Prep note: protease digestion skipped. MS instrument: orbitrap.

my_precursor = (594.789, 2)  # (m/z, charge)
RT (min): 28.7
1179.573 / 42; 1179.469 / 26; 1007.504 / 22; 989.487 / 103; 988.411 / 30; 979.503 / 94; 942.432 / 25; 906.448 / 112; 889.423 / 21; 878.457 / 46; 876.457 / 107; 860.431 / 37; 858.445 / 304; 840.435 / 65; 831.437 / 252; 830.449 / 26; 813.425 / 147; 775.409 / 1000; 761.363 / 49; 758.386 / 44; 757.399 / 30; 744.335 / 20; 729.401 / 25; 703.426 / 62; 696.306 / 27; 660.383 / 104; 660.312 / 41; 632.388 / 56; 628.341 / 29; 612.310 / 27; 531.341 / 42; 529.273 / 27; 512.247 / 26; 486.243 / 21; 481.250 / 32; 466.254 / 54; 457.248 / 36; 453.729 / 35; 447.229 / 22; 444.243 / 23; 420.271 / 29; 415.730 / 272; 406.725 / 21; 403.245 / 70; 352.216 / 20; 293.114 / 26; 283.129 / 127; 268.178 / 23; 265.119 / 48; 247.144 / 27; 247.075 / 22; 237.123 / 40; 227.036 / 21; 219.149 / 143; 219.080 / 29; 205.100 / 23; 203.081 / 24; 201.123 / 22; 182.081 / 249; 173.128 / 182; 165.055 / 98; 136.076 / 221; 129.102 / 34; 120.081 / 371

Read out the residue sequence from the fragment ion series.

The neutral mass calculated from the precursor m/z 594.789 and charge 2+ is 1187.563 Da.

In the y series, reading runs from the C-terminus and begins at water plus a proton (19.018):
y1 182.081: +163.063 = Y
y2 283.129: +101.048 = T
y ion 942.432: +659.303 = an unassigned stretch
MH+ exceeds the last y ion by 246.14, corresponding to tentatively F + V, order unknown

b ions in order from the N-terminus, measured from a proton (1.007):
b2 247.144: +246.137 = tentatively F + V, order unknown
b3 403.245: +156.101 = R
b4 531.341: +128.096 = K
b5 660.383: +129.042 = E
b6 775.409: +115.026 = D
b7 906.448: +131.039 = M
b8 1007.504: +101.056 = T
Last b ion to whole peptide (MH+, less water): 163.06 = Y

Combined: {246.137}RKEDMTY. These steps give only the mass of each gap.

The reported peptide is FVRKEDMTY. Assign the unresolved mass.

Gap 246.137 -> FV (246.137)
Peptide mass: 1187.564 Da (calculated).

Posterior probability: 99%
Annotation:
immonium F 120.081
immonium Y 136.076
y_1 182.081
internal-DM-CO 219.080
a_2 219.149
internal-DM 247.075
b_2 247.144
y_2-H2O 265.119
y_2 283.129
b_3 403.245
b_7++ 453.729
y_8-H2O++ 512.247
internal-RKED 529.273
b_4 531.341
a_5 632.388
b_5 660.383
b_6-H2O 757.399
b_6-NH3 758.386
b_6 775.409
a_7 878.457
b_7-NH3 889.423
b_7 906.448
y_7 942.432
a_8 979.503
b_8-H2O 989.487
b_8 1007.504